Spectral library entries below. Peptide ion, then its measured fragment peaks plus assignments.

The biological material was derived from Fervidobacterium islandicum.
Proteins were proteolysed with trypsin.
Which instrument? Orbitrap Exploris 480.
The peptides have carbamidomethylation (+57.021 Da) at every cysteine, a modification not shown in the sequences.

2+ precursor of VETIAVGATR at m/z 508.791
[178.053, 11]
[187.144, 11]
[201.123, 43] = a_2+
[226.546, 100]
[229.118, 48] = b_2+
[312.156, 15] = b_3-H2O+
[330.167, 16] = b_3+
[337.879, 9]
[404.230, 18] = y_4+
[503.296, 34] = y_5+
[574.330, 73] = y_6+
[687.413, 20] = y_7+
[788.462, 55] = y_8+
[917.515, 11] = y_9+
Match confidence: 0.99